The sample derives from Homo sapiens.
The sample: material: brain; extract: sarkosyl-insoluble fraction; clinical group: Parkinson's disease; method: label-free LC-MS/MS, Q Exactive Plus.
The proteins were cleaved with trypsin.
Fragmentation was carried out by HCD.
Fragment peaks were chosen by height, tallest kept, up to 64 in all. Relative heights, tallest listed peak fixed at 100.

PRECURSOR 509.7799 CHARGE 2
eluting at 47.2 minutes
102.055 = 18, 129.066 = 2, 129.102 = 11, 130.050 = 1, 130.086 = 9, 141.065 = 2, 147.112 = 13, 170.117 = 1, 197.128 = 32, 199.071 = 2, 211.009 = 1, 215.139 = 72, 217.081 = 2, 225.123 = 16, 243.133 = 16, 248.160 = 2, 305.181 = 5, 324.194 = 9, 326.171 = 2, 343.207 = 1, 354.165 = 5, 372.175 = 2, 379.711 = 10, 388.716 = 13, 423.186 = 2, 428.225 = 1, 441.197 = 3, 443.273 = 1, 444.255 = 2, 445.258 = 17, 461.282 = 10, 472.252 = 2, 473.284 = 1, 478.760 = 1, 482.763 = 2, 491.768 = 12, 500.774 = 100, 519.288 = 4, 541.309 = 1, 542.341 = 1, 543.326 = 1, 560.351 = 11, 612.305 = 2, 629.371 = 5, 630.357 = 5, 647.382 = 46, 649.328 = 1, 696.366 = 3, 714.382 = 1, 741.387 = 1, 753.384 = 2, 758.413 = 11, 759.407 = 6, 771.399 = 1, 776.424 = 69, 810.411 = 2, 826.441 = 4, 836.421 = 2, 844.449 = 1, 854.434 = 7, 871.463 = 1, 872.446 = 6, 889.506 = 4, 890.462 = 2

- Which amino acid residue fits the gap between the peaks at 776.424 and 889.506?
  Gap: 113.082 | Match: leucine or isoleucine (L/I) | Residue mass: 113.084

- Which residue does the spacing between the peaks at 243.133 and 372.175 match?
  That is a gap of 129.042, so it matches glutamate (E) (residue mass 129.043).

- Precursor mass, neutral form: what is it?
  By the relation M = (m/z − 1.00728) × 2, M is 1017.545 Da.

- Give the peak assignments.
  {"147.112": "y1 +K", "519.288": "y4 +SRE", "647.382": "y5 +K", "324.194": "y5^2", "776.424": "y6 +E", "388.716": "y6^2", "889.506": "y7 +L", "445.258": "y7^2", "243.133": "b2 +EL", "372.175": "b3 +E", "872.446": "b7", "129.102": "y1-H2O", "130.086": "y1-NH3", "629.371": "y5-H2O", "630.357": "y5-NH3", "758.413": "y6-H2O", "379.711": "y6-H2O^2", "225.123": "b2-H2O", "354.165": "b3-H2O", "854.434": "b7-H2O", "102.055": "a1", "215.139": "a2", "844.449": "a7", "500.774": "parent-H2O^2"}

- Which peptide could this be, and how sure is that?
  ELEKSREK - 99%

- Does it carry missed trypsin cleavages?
  Missed sites: 2, after K4 and R6.

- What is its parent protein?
  Protein FAM133A (FAM133A, Q8N9E0), residues 72 to 79.